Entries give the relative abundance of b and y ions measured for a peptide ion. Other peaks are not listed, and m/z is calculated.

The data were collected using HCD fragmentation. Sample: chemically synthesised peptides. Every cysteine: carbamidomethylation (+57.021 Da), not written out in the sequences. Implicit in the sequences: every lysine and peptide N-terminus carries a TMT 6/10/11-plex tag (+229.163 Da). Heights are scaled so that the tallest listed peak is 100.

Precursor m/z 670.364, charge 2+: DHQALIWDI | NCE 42
132.102 (rel. 2.1) y1
247.129 (rel. 3.2) y2
341.180 (rel. 100.0) b4++
345.197 (rel. 13.7) b1
397.722 (rel. 6.3) b5++
454.264 (rel. 5.3) b6++
482.256 (rel. 35.8) b2
610.315 (rel. 25.3) b3
681.352 (rel. 39.0) b4
794.436 (rel. 18.9) b5
907.520 (rel. 3.2) b6

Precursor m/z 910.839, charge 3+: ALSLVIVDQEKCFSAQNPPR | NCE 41
175.119 (rel. 33.0) y1
272.172 (rel. 11.0) y2
301.207 (rel. 100.0) b1
369.224 (rel. 60.0) y3
414.291 (rel. 55.0) b2
483.267 (rel. 9.0) y4
501.323 (rel. 96.0) b3
611.326 (rel. 7.0) y5
614.407 (rel. 94.0) b4
682.363 (rel. 11.0) y6
713.476 (rel. 89.0) b5
717.380 (rel. 10.0) y10++
769.395 (rel. 17.0) y7
826.560 (rel. 31.0) b6
828.011 (rel. 4.0) b11++
845.930 (rel. 18.0) y12++
908.026 (rel. 5.0) b12++
916.464 (rel. 11.0) y8
925.628 (rel. 8.0) b7
1009.520 (rel. 6.0) y15++
1040.655 (rel. 13.0) b8
1059.054 (rel. 3.0) y16++
1076.494 (rel. 13.0) y9

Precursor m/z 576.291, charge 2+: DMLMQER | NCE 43
175.119 (rel. 100.0) y1
304.162 (rel. 8.0) y2
345.197 (rel. 65.0) b1
404.196 (rel. 4.0) y6++
432.220 (rel. 8.0) y3
476.238 (rel. 85.0) b2
563.261 (rel. 10.0) y4
589.322 (rel. 98.0) b3
676.345 (rel. 9.0) y5
720.362 (rel. 32.0) b4
807.385 (rel. 45.0) y6
848.421 (rel. 9.0) b5

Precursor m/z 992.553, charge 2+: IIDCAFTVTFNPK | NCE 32
343.254 (rel. 34.0) b1
376.276 (rel. 11.0) y1
456.338 (rel. 18.0) b2
473.328 (rel. 100.0) y2
571.365 (rel. 51.0) b3
587.371 (rel. 25.0) y3
731.396 (rel. 13.0) b4
734.440 (rel. 14.0) y4
802.433 (rel. 19.0) b5
835.488 (rel. 26.0) y5
934.556 (rel. 10.0) y6
949.501 (rel. 21.0) b6
1035.604 (rel. 12.0) y7
1050.549 (rel. 17.0) b7
1149.618 (rel. 15.0) b8
1182.672 (rel. 9.0) y8
1250.665 (rel. 10.0) b9
1253.709 (rel. 4.0) y9
1397.734 (rel. 4.0) b10
1413.740 (rel. 13.0) y10
1511.777 (rel. 17.0) b11
1528.767 (rel. 7.0) y11
1641.851 (rel. 7.0) y12